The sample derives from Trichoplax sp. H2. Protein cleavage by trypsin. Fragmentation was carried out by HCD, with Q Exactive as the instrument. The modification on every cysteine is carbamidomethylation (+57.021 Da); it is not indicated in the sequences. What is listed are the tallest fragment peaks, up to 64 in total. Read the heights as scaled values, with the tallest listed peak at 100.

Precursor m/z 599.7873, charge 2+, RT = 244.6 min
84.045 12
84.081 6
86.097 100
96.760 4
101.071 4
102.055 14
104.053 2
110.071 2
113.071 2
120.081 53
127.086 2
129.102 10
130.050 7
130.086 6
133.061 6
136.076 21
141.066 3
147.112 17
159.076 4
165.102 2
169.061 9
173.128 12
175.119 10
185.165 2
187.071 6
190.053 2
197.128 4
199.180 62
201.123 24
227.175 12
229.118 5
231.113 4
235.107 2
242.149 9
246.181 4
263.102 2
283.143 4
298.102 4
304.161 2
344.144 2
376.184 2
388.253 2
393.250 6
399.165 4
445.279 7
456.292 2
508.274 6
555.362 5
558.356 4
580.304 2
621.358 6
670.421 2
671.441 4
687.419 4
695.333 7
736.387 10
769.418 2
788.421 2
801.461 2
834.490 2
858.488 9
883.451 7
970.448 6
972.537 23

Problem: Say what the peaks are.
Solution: 86.097 -> immonium L/I; 120.081 -> immonium F; 201.123 -> int. DL-CO; 147.112 -> y1+; 102.055 -> a1+; 84.045 -> immonium E-H2O; 129.102 -> y1-H2O+; 736.387 -> y6+; 169.061 -> b2-H2O+; 883.451 -> y7+; 84.081 -> immonium K-NH3; 130.086 -> y1-NH3+; 393.250 -> y3+; 621.358 -> y5+; 187.071 -> b2+; 508.274 -> y4+; 229.118 -> int. DL; 298.102 -> b3-H2O+; 159.076 -> a2+; 246.181 -> y2+; 235.107 -> int. FD-CO; 263.102 -> int. FD; 376.184 -> int. FDL; 344.144 -> int. DLD

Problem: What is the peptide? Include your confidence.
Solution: EGEFDLDFVK
Confidence: 0.99
Competing matches: none